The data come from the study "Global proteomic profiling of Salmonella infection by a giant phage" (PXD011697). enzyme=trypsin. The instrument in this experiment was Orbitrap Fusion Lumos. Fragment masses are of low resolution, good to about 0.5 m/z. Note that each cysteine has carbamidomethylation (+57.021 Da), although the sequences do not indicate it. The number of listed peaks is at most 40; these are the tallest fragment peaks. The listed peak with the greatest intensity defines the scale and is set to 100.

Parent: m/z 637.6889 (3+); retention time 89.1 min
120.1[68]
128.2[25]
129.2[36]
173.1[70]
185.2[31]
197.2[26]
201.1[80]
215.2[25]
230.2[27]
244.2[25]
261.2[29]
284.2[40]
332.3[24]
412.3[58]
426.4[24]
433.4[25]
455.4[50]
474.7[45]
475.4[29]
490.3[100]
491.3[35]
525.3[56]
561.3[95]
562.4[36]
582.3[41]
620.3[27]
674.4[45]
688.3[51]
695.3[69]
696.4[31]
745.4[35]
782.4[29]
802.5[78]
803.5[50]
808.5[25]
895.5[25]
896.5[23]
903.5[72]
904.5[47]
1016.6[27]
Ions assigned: 261.2: y2+, 332.3: y3+, 433.4: y4+, 490.3: y5+, 561.3: y6+, 674.4: y7+, 745.4: y8+, 802.5: y9+, 903.5: y10+, 1016.6: y11+, 201.1: b2+, 782.4: b8+, 895.5: b9+, 129.2: y1-H2O+, 244.2: y2-NH3+, 173.1: a2+, 491.3: y5+ isotope, 562.4: y6+ isotope, 803.5: y9+ isotope, 904.5: y10+ isotope
Candidates:
#1 VTPADQIGIITGALAGTANK | firm
Elemental formula: C83H143N23O28 | Calculated mass: 1910.0473 Da | Precursor error: -1.3 ppm | Bonds covered: 12 of 19 | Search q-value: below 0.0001 | Observed mass: 1910.045 Da | Order taken from the database: V1-T2, P3-G8, N19-K20